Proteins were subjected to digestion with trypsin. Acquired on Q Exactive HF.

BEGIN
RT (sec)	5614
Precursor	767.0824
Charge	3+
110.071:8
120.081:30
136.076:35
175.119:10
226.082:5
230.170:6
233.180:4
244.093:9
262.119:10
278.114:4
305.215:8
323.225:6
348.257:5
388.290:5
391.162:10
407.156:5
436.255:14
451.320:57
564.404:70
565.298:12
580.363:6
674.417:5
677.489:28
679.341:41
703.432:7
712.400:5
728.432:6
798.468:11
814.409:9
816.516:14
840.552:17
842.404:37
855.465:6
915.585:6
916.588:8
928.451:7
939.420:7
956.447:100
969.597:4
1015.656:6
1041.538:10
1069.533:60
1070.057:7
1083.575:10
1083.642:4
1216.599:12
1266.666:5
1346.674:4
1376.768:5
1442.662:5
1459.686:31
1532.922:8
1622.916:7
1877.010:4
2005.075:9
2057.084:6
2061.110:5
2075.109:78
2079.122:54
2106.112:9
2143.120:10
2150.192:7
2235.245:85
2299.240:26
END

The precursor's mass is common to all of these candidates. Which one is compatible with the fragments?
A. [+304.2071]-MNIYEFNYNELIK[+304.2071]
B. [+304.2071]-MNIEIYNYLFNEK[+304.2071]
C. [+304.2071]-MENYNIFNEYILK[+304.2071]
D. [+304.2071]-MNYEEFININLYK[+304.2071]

Option C: [+304.2071]-MENYNIFNEYILK[+304.2071]. Matched b and y ions per candidate: 6 for A, 3 for B, 14 for C and 3 for D.

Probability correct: 0.99
Peak identities: 956.447 [b5]; 564.404 [y2]; 1069.533 [b6]; 451.320 [y1]; 679.341 [b3]; 842.404 [b4]; 136.076 [imm Y]; 1459.686 [b9]; 120.081 [imm F]; 677.489 [y3]; 2299.240 [precursor]; 840.552 [y4]; 436.255 [b1]; 1216.599 [b7]; 565.298 [b2]; 391.162 [int. FNE]; 262.119 [int. FN]; 1041.538 [a6]; 244.093 [int. EN]; 814.409 [a4]; 305.215 [whole tag]; 939.420 [b5-NH3]; 928.451 [a5]; 226.082 [int. EN-H2O]; 407.156 [int. ENY]; 1442.662 [b9-NH3]; 278.114 [int. NY]; 1083.642 [y6]; 969.597 [y5]